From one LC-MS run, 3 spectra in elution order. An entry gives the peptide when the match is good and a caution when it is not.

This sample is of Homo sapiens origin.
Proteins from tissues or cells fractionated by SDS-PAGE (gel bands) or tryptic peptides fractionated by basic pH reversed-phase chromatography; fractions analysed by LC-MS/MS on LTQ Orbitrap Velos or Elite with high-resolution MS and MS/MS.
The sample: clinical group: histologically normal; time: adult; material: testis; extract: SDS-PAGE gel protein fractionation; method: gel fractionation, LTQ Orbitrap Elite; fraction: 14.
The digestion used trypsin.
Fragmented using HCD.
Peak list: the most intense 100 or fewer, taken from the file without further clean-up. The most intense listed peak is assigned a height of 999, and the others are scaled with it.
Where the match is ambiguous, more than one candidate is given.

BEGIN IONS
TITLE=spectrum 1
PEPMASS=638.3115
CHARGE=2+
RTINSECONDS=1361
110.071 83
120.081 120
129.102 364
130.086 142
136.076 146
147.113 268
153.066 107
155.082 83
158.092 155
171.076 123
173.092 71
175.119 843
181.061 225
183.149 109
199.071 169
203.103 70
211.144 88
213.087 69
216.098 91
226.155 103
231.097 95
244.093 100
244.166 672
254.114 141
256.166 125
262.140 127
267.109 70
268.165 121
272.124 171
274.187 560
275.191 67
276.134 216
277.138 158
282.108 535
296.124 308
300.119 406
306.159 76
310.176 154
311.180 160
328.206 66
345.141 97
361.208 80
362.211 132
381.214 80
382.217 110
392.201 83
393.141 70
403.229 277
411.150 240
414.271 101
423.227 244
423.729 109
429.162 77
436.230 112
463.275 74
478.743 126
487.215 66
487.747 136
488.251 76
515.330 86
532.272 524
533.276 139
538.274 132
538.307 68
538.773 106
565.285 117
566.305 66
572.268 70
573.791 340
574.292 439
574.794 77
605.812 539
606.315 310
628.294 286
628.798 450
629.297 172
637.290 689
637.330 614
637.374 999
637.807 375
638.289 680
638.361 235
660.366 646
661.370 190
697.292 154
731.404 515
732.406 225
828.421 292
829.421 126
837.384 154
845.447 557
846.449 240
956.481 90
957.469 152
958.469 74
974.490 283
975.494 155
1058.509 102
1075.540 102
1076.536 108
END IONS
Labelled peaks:
175.119 y1 +R
274.187 y2 +V
403.229 y3 +E
532.272 y4 +E
660.366 y5 +K
731.404 y6 +A
845.447 y7 +N
423.227 y7^2+
974.490 y8 +E
487.747 y8^2+
1075.540 y9 +T
538.274 y9^2+
573.791 y10^2+ +A
158.092 y1-NH3
828.421 y7-NH3
956.481 y8-H2O
957.469 y8-NH3
478.743 y8-H2O^2+
1058.509 y9-NH3
173.092 a2
345.141 int(TEN)
275.191 y2 isotope
423.729 y7^2+ isotope
488.251 y8^2+ isotope
533.276 y4 isotope
538.773 y9^2+ isotope
574.292 y10^2+ isotope
574.794 y10^2+ 2nd isotope
661.370 y5 isotope
732.406 y6 isotope
829.421 y7-NH3 isotope
846.449 y7 isotope
958.469 y8-NH3 isotope
975.494 y8 isotope
1076.536 y9 isotope
First choice: Q(+0.98)ATENAKEEVR
Estimated confidence: 99%
Precursor error: -1.4 ppm; Protein match: Elongation factor 1-gamma (EEF1G, P26641); Stretches of unproven order: none

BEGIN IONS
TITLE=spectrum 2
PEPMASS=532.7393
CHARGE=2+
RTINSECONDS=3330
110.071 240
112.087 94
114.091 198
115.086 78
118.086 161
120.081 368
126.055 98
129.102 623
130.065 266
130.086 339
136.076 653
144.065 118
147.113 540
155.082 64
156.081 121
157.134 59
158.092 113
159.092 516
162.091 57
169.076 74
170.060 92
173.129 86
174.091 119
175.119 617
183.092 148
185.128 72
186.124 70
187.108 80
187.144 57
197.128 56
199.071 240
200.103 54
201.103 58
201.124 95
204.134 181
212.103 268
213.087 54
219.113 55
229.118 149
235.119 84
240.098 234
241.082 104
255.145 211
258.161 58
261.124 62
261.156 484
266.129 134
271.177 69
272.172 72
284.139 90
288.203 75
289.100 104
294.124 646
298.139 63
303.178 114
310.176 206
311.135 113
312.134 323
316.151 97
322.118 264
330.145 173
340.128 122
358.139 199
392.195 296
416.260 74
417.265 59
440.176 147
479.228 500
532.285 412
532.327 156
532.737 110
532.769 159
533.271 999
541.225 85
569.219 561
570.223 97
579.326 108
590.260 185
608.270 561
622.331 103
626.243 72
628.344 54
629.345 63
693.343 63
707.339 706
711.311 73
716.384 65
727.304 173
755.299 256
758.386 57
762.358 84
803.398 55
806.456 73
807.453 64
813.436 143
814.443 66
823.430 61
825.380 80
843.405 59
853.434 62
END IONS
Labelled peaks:
147.113 y1 +K
204.134 y2 +G
261.156 y3 +G
392.195 y4 +M
479.228 y5 +S
608.270 y6 +E
707.339 y7 +V
358.139 b2 +(+42.01)-EW
129.102 y1-H2O
130.086 y1-NH3
186.124 y2-H2O
187.108 y2-NH3
590.260 y6-H2O
340.128 b2-H2O
144.065 a1
330.145 a2
532.737 parent^2+
298.139 int(VES-H2O)
316.151 int(VES)
159.092 immonium W
First choice: (+42.01)-EWVESMGGK
Estimated confidence: 99%
Precursor error: -0.4 ppm; Stretches of unproven order: E1-W2

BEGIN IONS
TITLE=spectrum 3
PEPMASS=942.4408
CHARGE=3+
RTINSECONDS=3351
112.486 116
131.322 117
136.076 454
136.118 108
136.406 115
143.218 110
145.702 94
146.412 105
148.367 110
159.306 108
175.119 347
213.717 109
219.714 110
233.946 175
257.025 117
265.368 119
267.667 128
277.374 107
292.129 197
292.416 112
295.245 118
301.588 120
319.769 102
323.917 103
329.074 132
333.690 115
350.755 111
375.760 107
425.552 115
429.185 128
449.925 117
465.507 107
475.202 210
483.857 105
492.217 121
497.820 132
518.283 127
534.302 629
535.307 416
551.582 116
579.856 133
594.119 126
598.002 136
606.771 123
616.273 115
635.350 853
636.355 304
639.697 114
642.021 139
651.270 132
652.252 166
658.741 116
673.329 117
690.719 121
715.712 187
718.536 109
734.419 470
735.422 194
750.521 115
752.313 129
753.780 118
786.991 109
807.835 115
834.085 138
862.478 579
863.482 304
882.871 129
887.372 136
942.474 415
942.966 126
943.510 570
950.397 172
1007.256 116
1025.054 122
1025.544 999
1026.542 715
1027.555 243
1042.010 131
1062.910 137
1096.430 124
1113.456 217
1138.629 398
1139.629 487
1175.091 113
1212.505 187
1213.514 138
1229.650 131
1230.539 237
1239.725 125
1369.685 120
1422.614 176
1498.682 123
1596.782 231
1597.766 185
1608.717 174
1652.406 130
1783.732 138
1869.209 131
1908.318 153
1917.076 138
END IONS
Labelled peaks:
175.119 y1 +R
534.302 y4 +PVY
635.350 y5 +T
734.419 y6 +V
862.478 y7 +Q
1025.544 y8 +Y
1138.629 y9 +I
492.217 b5-NH3
651.270 b6-H2O
652.252 b6-NH3
475.202 b9-H2O^2+
1212.505 b11-NH3
1783.732 b16-NH3
292.129 int(YQ)
136.076 immonium Y
535.307 y4 isotope
636.355 y5 isotope
735.422 y6 isotope
863.482 y7 isotope
1026.542 y8 isotope
1139.629 y9 isotope
1213.514 b11-NH3 isotope
First choice: QATAHC(+57.02)PNSYVNN(+0.98)NDIYQVTPVYR
Estimated confidence: 20%
Other contenders: QATAHC(+57.02)PNSYVN(+0.98)NNDIYQVTPVYR (confidence 20%); QATAHC(+57.02)PN(+0.98)SYVNNNDIYQVTPVYR (confidence 15%); QATAHC(+57.02)PNSYVNNNDIYQVTPVYR at M+1 (confidence 15%)